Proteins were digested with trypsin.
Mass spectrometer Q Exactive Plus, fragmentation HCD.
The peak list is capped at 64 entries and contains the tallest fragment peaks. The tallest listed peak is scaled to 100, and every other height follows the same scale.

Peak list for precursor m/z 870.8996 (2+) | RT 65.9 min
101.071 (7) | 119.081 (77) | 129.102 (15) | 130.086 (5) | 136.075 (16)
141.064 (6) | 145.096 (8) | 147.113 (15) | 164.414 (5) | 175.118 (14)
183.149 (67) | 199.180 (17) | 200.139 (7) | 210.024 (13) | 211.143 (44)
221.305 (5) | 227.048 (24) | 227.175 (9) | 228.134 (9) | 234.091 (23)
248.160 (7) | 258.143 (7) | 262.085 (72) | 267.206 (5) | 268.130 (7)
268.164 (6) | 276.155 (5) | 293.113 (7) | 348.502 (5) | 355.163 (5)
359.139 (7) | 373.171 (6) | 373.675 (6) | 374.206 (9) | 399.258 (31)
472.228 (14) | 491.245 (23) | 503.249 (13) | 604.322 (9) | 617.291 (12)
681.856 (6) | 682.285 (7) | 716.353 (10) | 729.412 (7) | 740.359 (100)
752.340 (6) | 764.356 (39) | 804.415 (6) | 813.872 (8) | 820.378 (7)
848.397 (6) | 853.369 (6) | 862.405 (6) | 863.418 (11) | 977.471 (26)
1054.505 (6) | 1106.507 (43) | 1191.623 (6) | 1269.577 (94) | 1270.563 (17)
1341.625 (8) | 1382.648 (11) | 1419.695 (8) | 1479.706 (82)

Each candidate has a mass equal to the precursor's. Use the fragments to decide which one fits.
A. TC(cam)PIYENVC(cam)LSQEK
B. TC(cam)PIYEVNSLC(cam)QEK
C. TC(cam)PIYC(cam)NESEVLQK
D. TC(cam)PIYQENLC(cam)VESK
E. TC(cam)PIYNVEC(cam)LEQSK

Chosen: A (TC(cam)PIYENVC(cam)LSQEK). Matched b and y ions by option: 16 for A, 13 for B, 10 for C, 10 for D and 14 for E.

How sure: 0.99
Ions assigned:
- y1, 147.113
- y2, 276.155
- y4, 491.245
- y5, 604.322
- y6, 764.356
- y7, 863.418
- y8, 977.471
- y9, 1106.507
- y10, 1269.577
- y11, 1382.648
- y12, 1479.706
- y12 2+, 740.359
- y13 2+, 820.378
- b2, 262.085
- b3, 359.139
- b4, 472.228
- y1-H2O, 129.102
- y1-NH3, 130.086
- y2-H2O, 258.143
- a2, 234.091
- internal-PI-CO, 183.149
- internal-PI, 211.143
- internal-YE, 293.113
- internal-PIY, 374.206
- internal-PIYE, 503.249
- internal-PIYEN, 617.291
- immonium Q, 101.071
- immonium Y, 136.075